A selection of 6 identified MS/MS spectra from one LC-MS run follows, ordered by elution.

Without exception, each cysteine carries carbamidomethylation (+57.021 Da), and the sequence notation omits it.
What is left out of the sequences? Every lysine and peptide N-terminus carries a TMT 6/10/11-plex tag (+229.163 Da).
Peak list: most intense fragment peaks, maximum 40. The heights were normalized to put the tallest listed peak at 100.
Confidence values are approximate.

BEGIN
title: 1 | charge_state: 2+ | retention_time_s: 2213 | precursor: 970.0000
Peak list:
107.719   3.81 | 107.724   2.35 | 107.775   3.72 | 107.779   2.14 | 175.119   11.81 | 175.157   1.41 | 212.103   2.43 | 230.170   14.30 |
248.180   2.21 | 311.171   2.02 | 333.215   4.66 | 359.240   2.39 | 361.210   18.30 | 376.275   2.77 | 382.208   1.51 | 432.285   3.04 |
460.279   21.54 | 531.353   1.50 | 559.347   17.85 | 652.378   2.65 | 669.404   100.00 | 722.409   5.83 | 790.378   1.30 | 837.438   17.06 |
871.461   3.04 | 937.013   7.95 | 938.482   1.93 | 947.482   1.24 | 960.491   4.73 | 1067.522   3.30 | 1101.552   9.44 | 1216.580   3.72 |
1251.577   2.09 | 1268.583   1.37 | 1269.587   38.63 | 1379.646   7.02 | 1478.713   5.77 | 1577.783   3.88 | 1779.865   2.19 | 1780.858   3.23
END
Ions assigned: y1 = 175.119, internal-PN = 212.103, intact tag = 230.170, internal-PNV = 311.171, a1 = 333.215, y3 = 359.240, b1 = 361.210, internal-PNVA = 382.208, a2 = 432.285, b2 = 460.279, a3 = 531.353, b3 = 559.347, y6-NH3 = 652.378, y6 = 669.404, b4 = 722.409, b5 = 837.438, y8 = 871.461, b6 = 938.482, prec-H2O 2+ = 960.491, b7 = 1067.522, y10 = 1101.552, y11 = 1216.580, b9-H2O = 1251.577, b9 = 1269.587, y12 = 1379.646, y13 = 1478.713, y14 = 1577.783
Hits: {"MVVYDTESDPNVALR isolated at M+1": "high, 99%"}
Molecular formula: C81[13C]4H137N20[15N]O28S
Residues whose order the peaks leave open: S8-D9, P10-V12, A13-L14

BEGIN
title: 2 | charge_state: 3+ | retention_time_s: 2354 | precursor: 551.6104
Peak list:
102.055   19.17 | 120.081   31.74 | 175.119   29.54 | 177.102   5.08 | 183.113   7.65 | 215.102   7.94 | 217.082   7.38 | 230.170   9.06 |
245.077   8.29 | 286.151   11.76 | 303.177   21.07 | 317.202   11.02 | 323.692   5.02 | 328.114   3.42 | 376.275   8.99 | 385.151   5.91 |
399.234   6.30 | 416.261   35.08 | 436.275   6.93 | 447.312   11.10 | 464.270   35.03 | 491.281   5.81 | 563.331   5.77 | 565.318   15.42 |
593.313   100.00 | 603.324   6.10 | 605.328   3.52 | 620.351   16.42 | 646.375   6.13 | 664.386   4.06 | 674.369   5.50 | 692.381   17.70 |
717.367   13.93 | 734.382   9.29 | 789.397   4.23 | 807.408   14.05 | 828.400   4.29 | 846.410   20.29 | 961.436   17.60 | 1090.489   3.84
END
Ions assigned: E immonium = 102.055, F immonium = 120.081, y1 = 175.119, internal-VD = 215.102, internal-DE-CO = 217.082, intact tag = 230.170, internal-DE = 245.077, y2-NH3 = 286.151, y2 = 303.177, b1 = 317.202, y3-NH3 = 399.234, y3 = 416.261, a2 = 436.275, b2 = 464.270, y4 = 563.331, a3 = 565.318, b3 = 593.313, y5-NH3 = 603.324, y5 = 620.351, a4 = 664.386, b4-H2O = 674.369, b4 = 692.381, y6 = 717.367, b5-H2O = 789.397, b5 = 807.408, y7-H2O = 828.400, y7 = 846.410, y8 = 961.436, b8 = 1090.489
Hits: {"SFEVDED(-h2o)GFLQR": "fairly high, 90%"}
Molecular formula: C71[13C]4H110N17[15N]O24
Residues whose order the peaks leave open: none

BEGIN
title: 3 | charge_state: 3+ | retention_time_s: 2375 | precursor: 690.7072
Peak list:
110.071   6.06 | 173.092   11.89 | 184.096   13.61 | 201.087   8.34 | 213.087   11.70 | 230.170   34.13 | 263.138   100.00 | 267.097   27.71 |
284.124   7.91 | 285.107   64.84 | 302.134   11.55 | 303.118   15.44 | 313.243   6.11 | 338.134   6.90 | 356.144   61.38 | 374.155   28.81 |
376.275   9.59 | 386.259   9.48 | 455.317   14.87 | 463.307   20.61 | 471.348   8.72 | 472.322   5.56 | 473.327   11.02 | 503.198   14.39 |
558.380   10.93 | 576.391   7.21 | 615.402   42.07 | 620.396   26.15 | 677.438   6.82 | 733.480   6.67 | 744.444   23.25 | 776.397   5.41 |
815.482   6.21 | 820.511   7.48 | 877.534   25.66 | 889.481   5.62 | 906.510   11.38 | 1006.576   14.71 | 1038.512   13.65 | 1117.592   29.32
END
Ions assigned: intact tag = 230.170, y1 = 376.275, y2 = 463.307, y3-H2O = 558.380, y3 = 576.391, y4 = 677.438, b7 = 1038.512
Hits: {"LQTMGYDPDAATLSK isolated at M+1": "fairly high, 90%"}
Molecular formula: C85[13C]8H151N19[15N]2O29S
Residues whose order the peaks leave open: L1-D7, P8-A11

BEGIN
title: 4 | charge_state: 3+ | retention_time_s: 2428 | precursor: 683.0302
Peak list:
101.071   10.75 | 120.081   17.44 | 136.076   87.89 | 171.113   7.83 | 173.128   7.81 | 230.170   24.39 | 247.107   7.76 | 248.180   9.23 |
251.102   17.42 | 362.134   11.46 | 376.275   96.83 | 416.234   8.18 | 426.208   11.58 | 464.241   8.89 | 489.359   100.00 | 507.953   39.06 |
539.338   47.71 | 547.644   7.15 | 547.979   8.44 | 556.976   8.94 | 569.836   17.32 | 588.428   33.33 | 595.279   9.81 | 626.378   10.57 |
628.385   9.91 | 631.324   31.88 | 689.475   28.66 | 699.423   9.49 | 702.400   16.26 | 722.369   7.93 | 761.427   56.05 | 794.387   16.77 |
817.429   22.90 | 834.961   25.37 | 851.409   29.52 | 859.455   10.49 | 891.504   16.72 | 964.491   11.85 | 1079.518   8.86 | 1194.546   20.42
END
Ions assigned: Q immonium = 101.071, Y immonium = 136.076, internal-GL = 171.113, intact tag = 230.170, y1 = 376.275, b2 = 416.234, y2 = 489.359, y3 = 588.428, b4 = 631.324, y4 = 689.475, b5 = 794.387, b6 = 851.409, b7 = 964.491, b8 = 1079.518, b9 = 1194.546
Hits: {"EGSQYGLDDYTVLK isolated at M+1": "high, 99%"}
Molecular formula: C86[13C]8H146N18[15N]2O30
Residues whose order the peaks leave open: E1-G2, S3-Q4

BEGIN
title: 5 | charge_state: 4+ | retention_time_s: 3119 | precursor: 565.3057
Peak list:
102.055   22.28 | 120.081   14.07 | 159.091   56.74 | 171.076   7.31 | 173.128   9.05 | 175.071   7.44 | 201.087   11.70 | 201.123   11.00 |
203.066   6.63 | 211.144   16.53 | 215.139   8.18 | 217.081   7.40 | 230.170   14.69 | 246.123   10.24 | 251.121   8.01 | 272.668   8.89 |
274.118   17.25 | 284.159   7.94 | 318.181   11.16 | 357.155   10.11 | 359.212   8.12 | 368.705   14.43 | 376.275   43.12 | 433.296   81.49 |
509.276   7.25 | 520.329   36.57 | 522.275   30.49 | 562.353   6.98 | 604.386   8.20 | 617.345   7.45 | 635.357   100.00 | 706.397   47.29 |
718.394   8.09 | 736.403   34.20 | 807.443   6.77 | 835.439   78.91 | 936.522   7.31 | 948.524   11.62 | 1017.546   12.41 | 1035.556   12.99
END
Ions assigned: E immonium = 102.055, W immonium = 159.091, internal-IS-CO = 173.128, internal-N(deam)S-CO = 175.071, internal-AE = 201.087, internal-IS = 201.123, internal-N(deam)S = 203.066, internal-LT = 215.139, internal-TN(deam) = 217.081, intact tag = 230.170, internal-SW-CO = 246.123, internal-SW = 274.118, y4 2+ = 318.181, b1 = 359.212, y5 2+ = 368.705, y1 = 376.275, y2 = 433.296, y3 = 520.329, b2 = 522.275, b3-H2O = 617.345, b3 = 635.357, b4 = 706.397, y5-H2O = 718.394, y5 = 736.403, a5 = 807.443, b5 = 835.439, y7 = 936.522, b6 = 948.524, b7-H2O = 1017.546, b7 = 1035.556
Hits: {"EYLAEISWTSLTN(deam)SGK": "high, 99%"}
Molecular formula: C96[13C]8H162N20[15N]2O33
Residues whose order the peaks leave open: W8-T9, S10-L11

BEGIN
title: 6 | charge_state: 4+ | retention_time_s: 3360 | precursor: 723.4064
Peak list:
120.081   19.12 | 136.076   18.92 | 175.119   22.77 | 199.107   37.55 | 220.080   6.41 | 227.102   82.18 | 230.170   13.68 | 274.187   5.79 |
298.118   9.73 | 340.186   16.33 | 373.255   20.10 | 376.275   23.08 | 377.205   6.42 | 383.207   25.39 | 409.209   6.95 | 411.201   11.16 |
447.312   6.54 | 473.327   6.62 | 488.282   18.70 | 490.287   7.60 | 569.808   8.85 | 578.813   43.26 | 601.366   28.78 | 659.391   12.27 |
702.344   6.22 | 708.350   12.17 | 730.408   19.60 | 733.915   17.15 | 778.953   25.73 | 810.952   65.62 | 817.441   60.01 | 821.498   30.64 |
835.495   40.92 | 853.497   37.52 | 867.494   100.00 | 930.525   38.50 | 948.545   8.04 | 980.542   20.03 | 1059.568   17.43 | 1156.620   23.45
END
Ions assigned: y1 = 175.119, internal-PE-CO = 199.107, internal-PE = 227.102, intact tag = 230.170, y2 = 274.187, internal-LPE = 340.186, y3 = 373.255, b1 = 377.205, y4 = 488.282, b2 = 490.287, y10-H2O 2+ = 569.808, y10 2+ = 578.813, y5 = 601.366, y6 = 730.408, b11 2+ = 733.915, b13 2+ = 810.952, y7 = 817.441, b14 2+ = 867.494, y8 = 930.525, b16 2+ = 980.542, y9 = 1059.568, y10 = 1156.620
Hits: {"M(ox)LPEALLRPEAPGLPELSELDVVR isolated at M+1": "high, 99%"}
Molecular formula: C126[13C]4H218N31[15N]O39S
Residues whose order the peaks leave open: P3-A11, P12-G13

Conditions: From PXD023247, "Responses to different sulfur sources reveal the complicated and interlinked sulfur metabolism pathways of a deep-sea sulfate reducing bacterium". Sample origin: Oceanidesulfovibrio marinus. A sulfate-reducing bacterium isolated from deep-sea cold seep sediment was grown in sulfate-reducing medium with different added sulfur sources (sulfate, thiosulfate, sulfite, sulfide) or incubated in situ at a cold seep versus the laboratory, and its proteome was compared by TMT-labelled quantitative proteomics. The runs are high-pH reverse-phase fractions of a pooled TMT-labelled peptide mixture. Conditions of this sample: run type: fraction series; strain: CS1; material: cells. Proteins were proteolysed with trypsin. The mass spectrometer used was Q Exactive Plus, with HCD as the fragmentation method.